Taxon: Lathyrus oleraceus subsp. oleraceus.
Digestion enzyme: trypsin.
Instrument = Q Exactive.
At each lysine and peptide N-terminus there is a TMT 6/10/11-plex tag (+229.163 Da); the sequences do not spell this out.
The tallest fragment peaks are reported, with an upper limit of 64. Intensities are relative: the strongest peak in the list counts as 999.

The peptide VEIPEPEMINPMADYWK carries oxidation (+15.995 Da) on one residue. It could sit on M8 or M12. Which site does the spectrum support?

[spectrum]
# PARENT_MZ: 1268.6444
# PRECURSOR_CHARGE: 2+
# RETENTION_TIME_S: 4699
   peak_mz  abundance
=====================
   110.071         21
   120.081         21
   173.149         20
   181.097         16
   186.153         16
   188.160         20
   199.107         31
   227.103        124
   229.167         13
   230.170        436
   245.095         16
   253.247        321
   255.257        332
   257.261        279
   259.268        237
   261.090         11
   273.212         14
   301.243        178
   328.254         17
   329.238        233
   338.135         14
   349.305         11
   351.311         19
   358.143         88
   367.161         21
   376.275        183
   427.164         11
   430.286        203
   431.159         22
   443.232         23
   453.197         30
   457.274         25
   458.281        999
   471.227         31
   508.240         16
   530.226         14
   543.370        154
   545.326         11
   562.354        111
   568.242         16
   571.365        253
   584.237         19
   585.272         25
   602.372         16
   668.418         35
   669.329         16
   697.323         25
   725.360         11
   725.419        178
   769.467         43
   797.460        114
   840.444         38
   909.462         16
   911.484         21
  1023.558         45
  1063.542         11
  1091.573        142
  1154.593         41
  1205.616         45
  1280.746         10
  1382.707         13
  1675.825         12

Looking at b8 at 1154.593 and y9 at 1382.707, the match is with M12, not with M8. The modification is assigned to M12: VEIPEPEMINPM(+15.99)ADYWK.

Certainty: confident, 99%
Annotated peaks:
199.107 internal-PE-CO
227.103 internal-PE
230.170 tag ion
245.095 internal-PM(+15.99)
261.090 internal-EM
301.243 a1
329.238 b1
358.143 internal-PEM
376.275 y1
430.286 a2
431.159 internal-PM(+15.99)AD
453.197 internal-PEPE
458.281 b2
471.227 internal-PEMI
543.370 a3
545.326 y2-NH3
562.354 y2
571.365 b3
584.237 internal-PEPEM
585.272 internal-PEMIN
668.418 b4
697.323 internal-PEPEMI
725.419 y3
769.467 a5
797.460 b5
840.444 y4
911.484 y5
1023.558 b7
1091.573 y7-CH4SO
1154.593 b8
1205.616 y8-CH4SO
1382.707 y9
1675.825 y12-CH4SO